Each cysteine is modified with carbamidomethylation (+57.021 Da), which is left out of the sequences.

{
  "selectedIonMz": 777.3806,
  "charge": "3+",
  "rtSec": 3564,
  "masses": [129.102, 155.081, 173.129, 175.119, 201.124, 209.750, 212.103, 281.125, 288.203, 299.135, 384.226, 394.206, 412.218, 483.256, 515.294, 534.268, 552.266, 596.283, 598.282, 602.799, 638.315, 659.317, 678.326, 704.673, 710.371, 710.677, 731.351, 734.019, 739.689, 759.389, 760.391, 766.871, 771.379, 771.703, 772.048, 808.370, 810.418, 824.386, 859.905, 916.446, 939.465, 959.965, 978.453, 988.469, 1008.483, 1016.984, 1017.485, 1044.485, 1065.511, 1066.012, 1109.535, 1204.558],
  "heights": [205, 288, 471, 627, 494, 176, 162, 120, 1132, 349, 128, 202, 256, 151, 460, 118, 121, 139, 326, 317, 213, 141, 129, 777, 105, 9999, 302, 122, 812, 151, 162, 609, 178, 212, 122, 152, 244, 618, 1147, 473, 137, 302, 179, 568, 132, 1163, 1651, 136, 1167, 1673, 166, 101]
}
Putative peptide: LSPGGSLADAWAHQEGTHPKDR
Confidence: 99%
PTMs: none; Formula: C100H152N32O33; Calculated monoisotopic mass: 2329.1200 Da; Precursor error: +0.0 ppm; Intensity explained: 84%; Cleavages seen: 17 of 21; Species: Homo sapiens; Residues the ladder does not order: G16-H18, P19-D21
Labelled peaks:
mz,ion
173.13,a2
175.12,y1
201.12,b2
212.10,int. PGG
299.14,int. SPGG
384.23,a5
394.21,b5-H2O
412.22,b5
483.26,int. PGGSLA
515.29,y4
534.27,y9^2
602.80,y10^2
638.32,y11^2
678.33,y19^3
710.68,y20^3
731.35,y12^2
739.69,y21^3
766.87,y13^2
771.38,parent-H2O^3
771.70,parent-NH3^3
810.42,y7
824.39,y14^2
859.91,y15^2
916.45,y16^2
939.47,y8
959.97,y17^2
988.47,y18^2
1016.98,y19^2
1017.49,y19^2 iso1
1065.51,y20^2
1066.01,y20^2 iso1

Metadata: The sample derives from Homo sapiens. Conditions of this sample: material: cultured breast cancer cells. The protein sample was treated with trypsin for digestion. Fragmentation: HCD.